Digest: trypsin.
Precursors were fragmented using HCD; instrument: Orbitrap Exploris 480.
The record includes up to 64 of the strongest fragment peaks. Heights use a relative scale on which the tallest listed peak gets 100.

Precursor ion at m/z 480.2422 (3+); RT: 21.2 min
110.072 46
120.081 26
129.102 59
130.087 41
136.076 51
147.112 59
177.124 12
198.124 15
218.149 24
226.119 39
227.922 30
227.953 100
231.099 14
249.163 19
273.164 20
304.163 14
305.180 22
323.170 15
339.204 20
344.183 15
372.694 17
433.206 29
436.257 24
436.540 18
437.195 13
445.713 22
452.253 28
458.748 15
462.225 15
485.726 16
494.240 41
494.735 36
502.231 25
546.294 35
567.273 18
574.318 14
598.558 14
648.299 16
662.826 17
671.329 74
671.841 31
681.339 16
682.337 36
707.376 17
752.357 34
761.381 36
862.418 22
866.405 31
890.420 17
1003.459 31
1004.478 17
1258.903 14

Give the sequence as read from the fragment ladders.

The precursor is at m/z 480.2422, its charge is 3+, and its neutral mass is 1437.705 Da.

From a start of water plus a proton (19.018), the y ions read from the C-terminal end:
y1 147.112: +128.094 = K
y2 218.149: +71.037 = A
y3 305.180: +87.031 = S
y4 452.253: +147.073 = F
y5 567.273: +115.020 = D
y7 752.357: +185.084 = possibly A + N, or G + Q (order not shown)
y8 866.405: +114.048 = N
y9 1003.459: +137.054 = H
Whole peptide (MH+) minus the last y ion: 435.25 = residues not identified by this step

b series, read from the N-terminus, starting from a proton (1.007):
b? 323.170: +322.163 = residues not identified by this step
b? 436.257: +113.087 = L/I

So far the sequence reads (322.163 Da)LHN(185.084 Da)DFSAK, with masses in place of the unread parts. Each L may be isoleucine.

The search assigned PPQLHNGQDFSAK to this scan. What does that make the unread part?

322.163 Da is PPQ, whose residues add up to 322.164.
185.084 Da is GQ, whose residues add up to 185.080.
Whole peptide: calculated 1437.700 Da, measured 1437.705.

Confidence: confident, 99%
Labelled peaks: {"147.112": "y1", "218.149": "y2", "305.180": "y3", "452.253": "y4", "567.273": "y5", "752.357": "y7", "866.405": "y8", "1003.459": "y9", "502.231": "y9^2", "671.329": "y12^2", "323.170": "b3", "436.257": "b4", "344.183": "b6^2", "372.694": "b7^2", "494.240": "b9^2", "129.102": "y1-H2O", "130.087": "y1-NH3", "662.826": "y12-NH3^2", "485.726": "b9-NH3^2", "198.124": "internal-PQ-CO", "226.119": "internal-PQ", "339.204": "internal-PQL", "110.072": "immonium H", "120.081": "immonium F"}